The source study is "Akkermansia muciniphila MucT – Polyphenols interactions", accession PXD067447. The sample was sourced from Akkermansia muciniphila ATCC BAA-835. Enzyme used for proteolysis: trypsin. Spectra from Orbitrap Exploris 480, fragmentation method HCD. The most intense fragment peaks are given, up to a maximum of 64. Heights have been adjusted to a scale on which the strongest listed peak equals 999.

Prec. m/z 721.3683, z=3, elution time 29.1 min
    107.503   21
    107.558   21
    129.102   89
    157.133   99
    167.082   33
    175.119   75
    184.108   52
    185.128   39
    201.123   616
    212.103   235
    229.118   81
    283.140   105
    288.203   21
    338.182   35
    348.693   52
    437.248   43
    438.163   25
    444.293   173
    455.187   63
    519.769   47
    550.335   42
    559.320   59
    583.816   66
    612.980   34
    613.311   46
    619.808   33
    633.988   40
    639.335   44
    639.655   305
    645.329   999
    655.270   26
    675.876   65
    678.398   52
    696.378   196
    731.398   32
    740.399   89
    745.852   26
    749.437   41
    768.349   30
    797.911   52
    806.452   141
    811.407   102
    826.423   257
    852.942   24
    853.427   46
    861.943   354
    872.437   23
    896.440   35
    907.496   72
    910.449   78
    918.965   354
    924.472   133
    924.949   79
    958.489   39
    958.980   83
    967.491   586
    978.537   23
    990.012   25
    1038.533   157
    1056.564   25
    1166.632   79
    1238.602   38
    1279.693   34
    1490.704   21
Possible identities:
1. DIPNAGDEALKNLDHDGVIR	very strong, 99%
Theoretical neutral mass: 2161.0764 Da | Precursor mass error: +3.1 ppm | Bonds covered: 16 of 19 | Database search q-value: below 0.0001 | Species: Akkermansia muciniphila
Identified fragments: 157.133 is int(AL-CO); 175.119 is y1+; 184.108 is int(PN-CO); 185.128 is int(AL); 201.123 is a2+; 212.103 is int(PN); 229.118 is b2+; 283.140 is int(PNA); 288.203 is y2+; 348.693 is y6++; 444.293 is y4+; 455.187 is int(PNAGD); 519.769 is y9++; 559.320 is y5+; 583.816 is y10++; 612.980 is y17+++; 613.311 is y17+++ isotope; 619.808 is b12++; 645.329 is y18+++; 675.876 is y12++; 696.378 is y6+; 731.398 is y13-H2O++; 740.399 is y13++; 797.911 is y14++; 811.407 is y7+; 826.423 is y15++; 852.942 is y16-H2O++; 853.427 is y16-NH3++; 861.943 is y16++; 910.449 is y17-NH3++; 918.965 is y17++; 958.489 is y18-H2O++; 958.980 is y18-NH3++; 967.491 is y18++; 1038.533 is y9+; 1166.632 is y10+; 1238.602 is b12+